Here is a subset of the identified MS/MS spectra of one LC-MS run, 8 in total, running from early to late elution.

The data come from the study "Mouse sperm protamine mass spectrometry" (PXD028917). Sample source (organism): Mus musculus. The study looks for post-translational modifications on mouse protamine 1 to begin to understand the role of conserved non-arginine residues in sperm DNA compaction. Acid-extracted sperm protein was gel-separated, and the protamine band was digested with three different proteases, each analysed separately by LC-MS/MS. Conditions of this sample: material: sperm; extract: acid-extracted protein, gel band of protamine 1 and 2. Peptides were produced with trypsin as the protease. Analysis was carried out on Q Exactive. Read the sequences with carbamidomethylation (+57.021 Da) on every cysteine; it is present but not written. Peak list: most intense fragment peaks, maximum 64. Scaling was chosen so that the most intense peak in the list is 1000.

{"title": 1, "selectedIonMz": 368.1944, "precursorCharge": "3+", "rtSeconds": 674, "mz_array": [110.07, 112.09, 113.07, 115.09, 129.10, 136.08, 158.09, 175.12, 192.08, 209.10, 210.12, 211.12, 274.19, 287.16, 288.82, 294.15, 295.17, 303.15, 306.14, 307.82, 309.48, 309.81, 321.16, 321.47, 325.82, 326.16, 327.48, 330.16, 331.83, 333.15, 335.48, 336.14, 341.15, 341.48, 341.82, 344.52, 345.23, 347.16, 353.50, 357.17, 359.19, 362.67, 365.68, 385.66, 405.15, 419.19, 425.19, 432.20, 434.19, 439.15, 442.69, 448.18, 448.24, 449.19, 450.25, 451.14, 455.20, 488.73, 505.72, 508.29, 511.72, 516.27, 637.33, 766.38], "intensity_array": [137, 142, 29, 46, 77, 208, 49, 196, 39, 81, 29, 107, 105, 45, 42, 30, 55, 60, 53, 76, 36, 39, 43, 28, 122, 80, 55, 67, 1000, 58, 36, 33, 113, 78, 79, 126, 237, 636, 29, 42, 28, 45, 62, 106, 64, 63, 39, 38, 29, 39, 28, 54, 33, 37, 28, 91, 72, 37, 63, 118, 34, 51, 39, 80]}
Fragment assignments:
175.12: y1 +R
274.19: y2 +V
345.23: y3 +A
508.29: y4 +Y
637.33: y5 +E
766.38: y6 +E
516.27: y8^2 +HK
344.52: y8^3
209.10: b2 +AH
158.09: y1-NH3
448.24: b4-H2O
110.07: immonium H
112.09: immonium R-NH3
136.08: immonium Y
Peptide call: AHKEEYAVR
Conf.: confident
Theoretical neutral mass: 1101.5567 Da | Bonds covered: 8 of 8 | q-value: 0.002

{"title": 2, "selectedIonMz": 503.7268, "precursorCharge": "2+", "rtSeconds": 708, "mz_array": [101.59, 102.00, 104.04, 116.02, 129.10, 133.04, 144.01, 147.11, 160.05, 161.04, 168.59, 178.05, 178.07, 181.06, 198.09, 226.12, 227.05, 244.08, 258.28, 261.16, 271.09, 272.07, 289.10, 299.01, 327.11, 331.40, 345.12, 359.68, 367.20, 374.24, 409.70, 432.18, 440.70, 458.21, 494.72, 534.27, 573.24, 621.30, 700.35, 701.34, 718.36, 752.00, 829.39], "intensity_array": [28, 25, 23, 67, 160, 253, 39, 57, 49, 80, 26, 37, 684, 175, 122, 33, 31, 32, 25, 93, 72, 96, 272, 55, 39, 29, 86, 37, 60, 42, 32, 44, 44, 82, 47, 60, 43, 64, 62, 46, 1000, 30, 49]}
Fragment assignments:
147.11: y1 +K
261.16: y2 +N
374.24: y3 +L
534.27: y4 +C
621.30: y5 +S
718.36: y6 +P
359.68: y6^2
289.10: b2 +CQ
129.10: y1-H2O
700.35: y6-H2O
701.34: y6-NH3
829.39: y7-NH3
271.09: b2-H2O
272.07: b2-NH3
133.04: a1
494.72: parent-H2O^2
226.12: int(QP)
327.11: int(PSC-H2O)
345.12: int(PSC)
458.21: int(PSCL)
Peptide call: CQPSCLNK
Conf.: confident
Theoretical neutral mass: 1005.4372 Da | Bonds covered: 6 of 7 | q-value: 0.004

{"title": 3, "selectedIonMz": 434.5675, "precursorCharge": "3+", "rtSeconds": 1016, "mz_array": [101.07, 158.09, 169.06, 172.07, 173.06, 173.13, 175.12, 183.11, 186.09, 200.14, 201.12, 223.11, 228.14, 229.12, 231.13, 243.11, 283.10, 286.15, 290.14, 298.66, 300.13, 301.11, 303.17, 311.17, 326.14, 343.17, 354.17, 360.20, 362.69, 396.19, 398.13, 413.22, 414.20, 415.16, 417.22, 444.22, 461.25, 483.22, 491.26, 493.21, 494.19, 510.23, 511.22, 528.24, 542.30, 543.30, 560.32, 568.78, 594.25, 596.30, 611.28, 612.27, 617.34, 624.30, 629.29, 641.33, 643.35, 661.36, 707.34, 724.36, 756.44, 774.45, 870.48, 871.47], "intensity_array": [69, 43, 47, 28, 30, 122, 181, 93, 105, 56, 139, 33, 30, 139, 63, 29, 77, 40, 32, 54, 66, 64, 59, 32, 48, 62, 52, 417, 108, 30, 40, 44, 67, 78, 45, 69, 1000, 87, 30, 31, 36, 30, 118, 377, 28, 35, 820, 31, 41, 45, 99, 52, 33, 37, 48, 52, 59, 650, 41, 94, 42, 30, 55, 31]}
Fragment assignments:
175.12: y1 +R
303.17: y2 +Q
360.20: y3 +G
461.25: y4 +T
231.13: y4^2
560.32: y5 +V
661.36: y6 +T
774.45: y7 +L
229.12: b2 +ID
414.20: b4 +GQ
528.24: b5 +N
641.33: b6 +L
158.09: y1-NH3
286.15: y2-NH3
343.17: y3-NH3
444.22: y4-NH3
542.30: y5-H2O
543.30: y5-NH3
643.35: y6-H2O
756.44: y7-H2O
870.48: y8-H2O
871.47: y8-NH3
396.19: b4-H2O
510.23: b5-H2O
511.22: b5-NH3
624.30: b6-NH3
724.36: b7-H2O
201.12: a2
173.06: int(DG)
186.09: int(GQ)
200.14: int(NL-CO)
228.14: int(NL)
243.11: int(QN)
300.13: int(GQN)
301.11: int(DGQ)
413.22: int(GQNL)
415.16: int(DGQN)
101.07: immonium Q
Peptide call: IDGQNLTVTGQR
Conf.: confident
Theoretical neutral mass: 1300.6735 Da | Bonds covered: 9 of 11 | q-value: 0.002

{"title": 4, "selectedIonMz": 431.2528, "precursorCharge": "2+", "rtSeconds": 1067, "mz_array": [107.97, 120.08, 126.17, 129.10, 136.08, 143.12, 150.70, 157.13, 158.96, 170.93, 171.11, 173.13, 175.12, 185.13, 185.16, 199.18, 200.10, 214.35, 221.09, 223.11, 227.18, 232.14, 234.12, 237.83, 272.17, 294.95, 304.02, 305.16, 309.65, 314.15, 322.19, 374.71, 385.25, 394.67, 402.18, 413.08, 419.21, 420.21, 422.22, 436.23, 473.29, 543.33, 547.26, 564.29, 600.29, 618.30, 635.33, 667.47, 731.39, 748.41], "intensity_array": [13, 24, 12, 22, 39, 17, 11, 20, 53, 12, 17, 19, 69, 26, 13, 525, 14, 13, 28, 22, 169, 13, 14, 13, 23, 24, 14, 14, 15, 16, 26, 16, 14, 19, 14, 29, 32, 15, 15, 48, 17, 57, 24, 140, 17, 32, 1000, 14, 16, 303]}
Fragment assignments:
175.12: y1 +R
322.19: y2 +F
436.23: y3 +N
564.29: y4 +Q
635.33: y5 +A
748.41: y6 +L
374.71: y6^2
227.18: b2 +IL
305.16: y2-NH3
419.21: y3-NH3
547.26: y4-NH3
618.30: y5-NH3
309.65: y5-NH3^2
731.39: y6-NH3
199.18: a2
157.13: int(LA-CO)
185.13: int(LA)
200.10: int(AQ)
314.15: int(AQN)
120.08: immonium F
Peptide call: ILAQNFR
Conf.: confident
Theoretical neutral mass: 860.4868 Da | Bonds covered: 6 of 6 | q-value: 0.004

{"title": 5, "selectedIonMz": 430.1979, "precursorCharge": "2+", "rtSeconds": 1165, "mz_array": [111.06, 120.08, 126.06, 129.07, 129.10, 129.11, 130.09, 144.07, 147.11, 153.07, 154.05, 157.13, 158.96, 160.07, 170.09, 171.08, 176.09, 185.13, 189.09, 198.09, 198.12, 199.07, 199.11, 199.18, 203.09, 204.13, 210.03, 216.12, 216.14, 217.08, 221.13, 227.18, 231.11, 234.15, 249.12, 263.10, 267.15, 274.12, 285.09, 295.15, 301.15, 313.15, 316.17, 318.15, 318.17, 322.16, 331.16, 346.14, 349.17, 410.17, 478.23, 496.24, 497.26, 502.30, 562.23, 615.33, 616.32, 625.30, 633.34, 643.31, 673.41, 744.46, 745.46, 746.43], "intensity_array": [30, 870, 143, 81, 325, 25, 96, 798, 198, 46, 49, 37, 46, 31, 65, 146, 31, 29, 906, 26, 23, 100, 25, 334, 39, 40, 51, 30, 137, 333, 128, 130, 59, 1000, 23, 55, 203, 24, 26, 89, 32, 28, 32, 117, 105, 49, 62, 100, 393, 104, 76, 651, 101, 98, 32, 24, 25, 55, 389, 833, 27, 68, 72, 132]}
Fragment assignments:
147.11: y1 +K
234.15: y2 +S
349.17: y3 +D
496.24: y4 +F
643.31: y5 +F
322.16: y5^2
217.08: b2 +DT
129.10: y1-H2O
130.09: y1-NH3
216.14: y2-H2O
331.16: y3-H2O
478.23: y4-H2O
625.30: y5-H2O
313.15: y5-H2O^2
199.07: b2-H2O
346.14: b3-H2O
189.09: a2
221.13: int(TF-CO)
231.11: int(TF-H2O)
249.12: int(TF)
263.10: int(FD)
267.15: int(FF-CO)
295.15: int(FF)
410.17: int(FFD)
120.08: immonium F
Peptide call: DTFFDSK
Conf.: fairly confident
Theoretical neutral mass: 858.3759 Da | Bonds covered: 5 of 6 | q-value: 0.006

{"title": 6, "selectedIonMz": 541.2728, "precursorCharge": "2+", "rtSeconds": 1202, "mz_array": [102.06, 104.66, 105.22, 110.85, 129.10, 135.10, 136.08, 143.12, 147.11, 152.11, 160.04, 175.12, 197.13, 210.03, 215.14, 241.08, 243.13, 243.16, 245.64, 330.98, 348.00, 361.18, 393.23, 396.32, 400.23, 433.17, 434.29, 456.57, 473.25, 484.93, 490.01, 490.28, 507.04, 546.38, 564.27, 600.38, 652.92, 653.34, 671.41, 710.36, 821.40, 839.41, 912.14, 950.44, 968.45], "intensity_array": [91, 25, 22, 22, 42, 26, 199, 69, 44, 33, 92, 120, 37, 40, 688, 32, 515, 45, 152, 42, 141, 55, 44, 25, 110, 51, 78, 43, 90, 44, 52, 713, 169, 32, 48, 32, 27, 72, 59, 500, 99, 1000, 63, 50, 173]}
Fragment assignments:
175.12: y1 +R
393.23: y3 +AF
490.28: y4 +P
245.64: y4^2
653.34: y5 +Y
710.36: y6 +G
839.41: y7 +E
968.45: y8 +E
243.13: b2 +LE
473.25: y4-NH3
821.40: y7-H2O
950.44: y8-H2O
215.14: a2
102.06: immonium E
136.08: immonium Y
Peptide call: LEEGYPAFR
Conf.: confident
Theoretical neutral mass: 1080.5240 Da | Bonds covered: 7 of 8 | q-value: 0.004

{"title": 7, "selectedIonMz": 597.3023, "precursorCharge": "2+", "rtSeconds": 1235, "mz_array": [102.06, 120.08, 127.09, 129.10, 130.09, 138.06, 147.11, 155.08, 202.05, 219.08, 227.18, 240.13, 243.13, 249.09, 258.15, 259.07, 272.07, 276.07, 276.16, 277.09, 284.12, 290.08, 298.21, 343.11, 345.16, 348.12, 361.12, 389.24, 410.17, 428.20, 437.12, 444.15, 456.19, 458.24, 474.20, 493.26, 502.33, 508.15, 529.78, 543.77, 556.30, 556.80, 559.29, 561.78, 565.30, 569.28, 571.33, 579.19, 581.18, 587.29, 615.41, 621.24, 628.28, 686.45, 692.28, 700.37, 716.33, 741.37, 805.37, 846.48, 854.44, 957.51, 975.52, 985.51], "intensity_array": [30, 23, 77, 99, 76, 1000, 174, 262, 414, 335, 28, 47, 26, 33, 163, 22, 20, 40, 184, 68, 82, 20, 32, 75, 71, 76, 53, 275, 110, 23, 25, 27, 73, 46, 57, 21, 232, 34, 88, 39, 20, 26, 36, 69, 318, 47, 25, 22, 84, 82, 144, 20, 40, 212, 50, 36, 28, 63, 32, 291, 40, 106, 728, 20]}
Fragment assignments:
147.11: y1 +K
276.16: y2 +E
389.24: y3 +L
502.33: y4 +L
615.41: y5 +L
686.45: y6 +A
846.48: y7 +C
975.52: y8 +E
561.78: y9^2 +M(+15.99)
219.08: b2 +AM(+15.99)
348.12: b3 +E
508.15: b4 +C
579.19: b5 +A
692.28: b6 +L
805.37: b7 +L
129.10: y1-H2O
130.09: y1-NH3
258.15: y2-H2O
957.51: y8-H2O
529.78: y9-CH4SO^2
155.08: b2-CH4SO
284.12: b3-CH4SO
628.28: b6-CH4SO
741.37: b7-CH4SO
854.44: b8-CH4SO
565.30: parent-CH4SO^2
227.18: int(LL)
243.13: int(LE)
249.09: int(M(+15.99)E-CO)
259.07: int(M(+15.99)E-H2O)
272.07: int(EC-H2O)
277.09: int(M(+15.99)E)
290.08: int(EC)
298.21: int(ALL)
343.11: int(ECA-H2O)
345.16: int(CAL)
361.12: int(ECA)
437.12: int(M(+15.99)EC)
458.24: int(CALL)
474.20: int(ECAL)
102.06: immonium E
Peptide call: AM(+15.99)ECALLLEK
Conf.: confident
Theoretical neutral mass: 1192.5832 Da | Bonds covered: 9 of 9 | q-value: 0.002

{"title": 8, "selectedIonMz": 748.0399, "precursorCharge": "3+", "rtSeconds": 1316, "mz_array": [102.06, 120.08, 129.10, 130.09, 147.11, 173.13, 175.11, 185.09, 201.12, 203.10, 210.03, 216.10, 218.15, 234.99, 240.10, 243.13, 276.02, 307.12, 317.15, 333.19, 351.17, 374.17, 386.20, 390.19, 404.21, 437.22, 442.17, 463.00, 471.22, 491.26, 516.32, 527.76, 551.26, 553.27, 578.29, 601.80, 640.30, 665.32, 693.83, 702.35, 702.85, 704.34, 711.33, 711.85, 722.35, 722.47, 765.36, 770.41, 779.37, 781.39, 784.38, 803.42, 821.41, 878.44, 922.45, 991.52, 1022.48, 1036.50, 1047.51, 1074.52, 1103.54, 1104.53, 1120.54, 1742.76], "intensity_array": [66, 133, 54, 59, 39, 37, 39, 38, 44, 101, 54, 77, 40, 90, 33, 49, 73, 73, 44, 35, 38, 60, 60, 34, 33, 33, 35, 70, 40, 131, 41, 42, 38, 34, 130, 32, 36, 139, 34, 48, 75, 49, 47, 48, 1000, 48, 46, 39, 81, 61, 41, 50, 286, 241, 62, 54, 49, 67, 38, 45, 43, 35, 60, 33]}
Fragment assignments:
333.19: y3 +TGR
491.26: y5 +GT
578.29: y6 +S
665.32: y7 +S
722.35: y8 +G
821.41: y9 +V
922.45: y10 +T
1036.50: y11 +N
203.10: b2 +TT
317.15: b3 +N
374.17: b4 +G
471.22: b5 +P
770.41: b8 +VSL
704.34: y8-H2O
1120.54: y12-NH3
784.38: y16-H2O^2
185.09: b2-H2O
553.27: b6-NH3
640.30: b7-NH3
175.11: a2
173.13: int(SL-CO)
201.12: int(SL)
216.10: int(TN)
120.08: immonium F
Peptide call: TTNGPVSLFSTTNTVGSSGTTGR
Conf.: confident
Theoretical neutral mass: 2241.0873 Da | Bonds covered: 13 of 22 | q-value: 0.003